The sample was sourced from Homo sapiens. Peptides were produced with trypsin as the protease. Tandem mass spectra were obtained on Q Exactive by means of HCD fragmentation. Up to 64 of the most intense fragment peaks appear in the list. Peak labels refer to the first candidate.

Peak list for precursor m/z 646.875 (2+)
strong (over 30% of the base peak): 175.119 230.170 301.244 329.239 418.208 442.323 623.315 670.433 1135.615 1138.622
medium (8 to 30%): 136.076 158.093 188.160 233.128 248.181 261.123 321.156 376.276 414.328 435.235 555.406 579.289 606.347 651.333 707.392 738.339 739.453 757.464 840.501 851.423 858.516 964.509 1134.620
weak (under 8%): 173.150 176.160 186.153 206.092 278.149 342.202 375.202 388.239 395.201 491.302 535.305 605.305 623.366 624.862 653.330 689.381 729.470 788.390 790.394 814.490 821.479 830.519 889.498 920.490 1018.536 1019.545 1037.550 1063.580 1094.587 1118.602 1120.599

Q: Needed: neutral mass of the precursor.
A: 1291.735 Da, found by subtracting 1.00728 from the m/z and multiplying the difference by 2.

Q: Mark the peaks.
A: 230.170 intact tag, 623.315 y5+, 329.239 b1+, 442.323 b2+, 670.433 b4+, 418.208 y3-NH3+, 175.119 y1+, 301.244 a1+, 233.128 PY-CO internal, 964.509 y8+, 757.464 b5+, 555.406 b3+, 321.156 y2-NH3+, 435.235 y3+, 858.516 b6+, 738.339 y6+, 261.123 PY internal, 158.093 y1-NH3+, 840.501 b6-H2O+, 739.453 b5-H2O+, 851.423 y7+, 136.076 Y immonium, 414.328 a2+, 830.519 a6+, 605.305 y5-H2O+, 342.202 LID internal, 729.470 a5+

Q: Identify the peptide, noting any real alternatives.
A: (tmt)-VLIDSTPYR (99%)

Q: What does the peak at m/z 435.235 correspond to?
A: The m/z 435.235 peak is y3+, meaning the last 3 residues (PYR), charge 1+.